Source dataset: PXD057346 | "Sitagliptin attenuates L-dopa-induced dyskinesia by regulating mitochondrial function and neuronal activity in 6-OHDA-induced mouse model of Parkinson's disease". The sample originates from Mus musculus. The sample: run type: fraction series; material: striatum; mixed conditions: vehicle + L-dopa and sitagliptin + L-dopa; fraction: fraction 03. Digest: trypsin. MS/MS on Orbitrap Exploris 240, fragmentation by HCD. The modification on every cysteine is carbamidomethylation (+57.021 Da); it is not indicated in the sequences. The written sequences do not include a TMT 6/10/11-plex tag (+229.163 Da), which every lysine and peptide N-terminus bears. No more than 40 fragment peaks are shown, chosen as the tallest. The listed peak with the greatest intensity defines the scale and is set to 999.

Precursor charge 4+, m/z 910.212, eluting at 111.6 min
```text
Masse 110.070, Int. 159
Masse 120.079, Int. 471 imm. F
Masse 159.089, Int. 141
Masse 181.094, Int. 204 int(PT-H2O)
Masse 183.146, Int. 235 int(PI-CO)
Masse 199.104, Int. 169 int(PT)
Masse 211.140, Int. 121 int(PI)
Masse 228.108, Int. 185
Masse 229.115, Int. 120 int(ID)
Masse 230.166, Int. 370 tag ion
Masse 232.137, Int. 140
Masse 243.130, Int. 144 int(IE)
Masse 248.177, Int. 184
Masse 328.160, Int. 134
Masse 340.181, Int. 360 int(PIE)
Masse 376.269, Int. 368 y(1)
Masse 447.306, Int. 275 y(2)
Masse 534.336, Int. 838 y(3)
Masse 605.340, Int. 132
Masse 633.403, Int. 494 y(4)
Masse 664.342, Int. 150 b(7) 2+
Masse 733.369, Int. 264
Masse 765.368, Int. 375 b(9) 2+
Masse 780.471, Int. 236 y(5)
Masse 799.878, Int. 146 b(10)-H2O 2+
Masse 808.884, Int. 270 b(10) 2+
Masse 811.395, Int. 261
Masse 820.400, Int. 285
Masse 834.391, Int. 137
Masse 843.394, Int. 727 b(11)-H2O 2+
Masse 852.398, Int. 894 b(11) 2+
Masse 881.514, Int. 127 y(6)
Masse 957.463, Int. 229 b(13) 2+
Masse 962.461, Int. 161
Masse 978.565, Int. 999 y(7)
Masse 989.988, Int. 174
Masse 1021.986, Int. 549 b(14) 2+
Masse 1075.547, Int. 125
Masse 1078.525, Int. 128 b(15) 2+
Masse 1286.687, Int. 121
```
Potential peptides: {"M(ox)KESETFSDSSPIEIIDEFPTFVSAK": "99%"}
Modified residues: oxidation on M1 | Backbone bonds with an ion: 14 of 25 | Protein: Reticulon-4 (Rtn4, Q99P72) | Observed mass: 3636.819 Da | Residues whose order the peaks leave open: M1-F7, S8-D9, P12-I13, I16-F19